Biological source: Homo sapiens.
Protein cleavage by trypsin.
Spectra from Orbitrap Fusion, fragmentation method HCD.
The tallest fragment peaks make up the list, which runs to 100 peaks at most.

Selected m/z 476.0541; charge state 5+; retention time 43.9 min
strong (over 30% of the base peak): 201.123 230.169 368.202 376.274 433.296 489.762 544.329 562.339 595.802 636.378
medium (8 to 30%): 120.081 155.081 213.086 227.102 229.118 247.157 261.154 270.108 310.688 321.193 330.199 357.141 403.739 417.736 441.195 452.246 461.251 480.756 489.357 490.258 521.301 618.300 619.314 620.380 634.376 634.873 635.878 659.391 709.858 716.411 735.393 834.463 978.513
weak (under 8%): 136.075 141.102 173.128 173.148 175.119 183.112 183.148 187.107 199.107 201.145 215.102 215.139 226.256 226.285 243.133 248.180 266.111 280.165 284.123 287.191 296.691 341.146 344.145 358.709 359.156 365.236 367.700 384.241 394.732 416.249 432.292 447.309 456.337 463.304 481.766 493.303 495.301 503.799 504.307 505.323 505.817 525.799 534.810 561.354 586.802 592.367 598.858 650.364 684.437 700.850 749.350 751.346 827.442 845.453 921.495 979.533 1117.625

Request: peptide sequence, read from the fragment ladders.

The precursor at m/z 476.0541, charge 5+, has a neutral mass of 2375.234 Da.

Beginning at water plus a proton (19.018), read the y ions from the C-terminus:
y1 376.274: +357.256 = K(+229.16)
y2 433.296: +57.022 = G
y3 562.339: +129.043 = E
y4 659.391: +97.052 = P
y5 716.411: +57.020 = G
y6 845.453: +129.042 = E
Taking the last y ion from MH+ leaves 1530.79 = residues left unassigned

We read the b series from the N-terminus, starting from a proton (1.007):
b1 287.191: +286.184 = G with the terminal +229.16
b2 384.241: +97.050 = P
b3 521.301: +137.060 = H
b5 735.393: +214.092 = tentatively D + V, order unknown
b6 834.463: +99.070 = V
b7 921.495: +87.032 = S
b8 978.513: +57.018 = G

b 978.513 plus y 845.453 differs from the neutral mass plus two protons by 553.28 = residues left unassigned

From these steps alone: [+229.1629]-GPH(214.092 Da)VSG(553.28 Da)EGPEGK[+229.1629].

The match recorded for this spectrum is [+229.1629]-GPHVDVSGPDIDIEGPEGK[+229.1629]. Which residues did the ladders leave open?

Gap 214.092 -> VD (214.095)
Gap 553.28 -> PDIDI (553.275)
Its calculated mass is 2375.237 Da, and the precursor gives 2375.234.

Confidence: high
Annotated peaks: 368.202 is b5++, 433.296 is y2, 376.274 is y1, 595.802 is b10++, 201.123 is int. DI-CO, 230.169 is tag ion, 544.329 is y3-H2O, 562.339 is y3, 489.762 is b8++, 261.154 is b3++, 521.301 is b3, 213.086 is int. PD, 480.756 is b8-H2O++, 461.251 is b7++, 709.858 is b12++, 735.393 is b5, 321.193 is y4-H2O++, 417.736 is b6++, 716.411 is y5, 330.199 is y4++, 155.081 is int. GP, 229.118 is int. DI, 452.246 is b7-H2O++, 659.391 is y4, 310.688 is b4++, 834.463 is b6, 270.108 is int. GPD, 227.102 is int. PE, 978.513 is b8, 441.195 is int. PDID, 357.141 is int. SGPD, 199.107 is int. PE-CO, 845.453 is y6, 921.495 is b7, 287.191 is b1, 284.123 is int. EGP, 344.145 is int. DID, 827.442 is y6-H2O, 384.241 is b2, 493.303 is a3, 266.111 is int. EGP-H2O, 187.107 is int. VS, 243.133 is int. IE, 700.850 is b12-H2O++, 586.802 is b10-H2O++, 215.139 is int. IE-CO, 358.709 is y5++, 341.146 is int. GPEG, 215.102 is int. VD, 359.156 is int. DVSG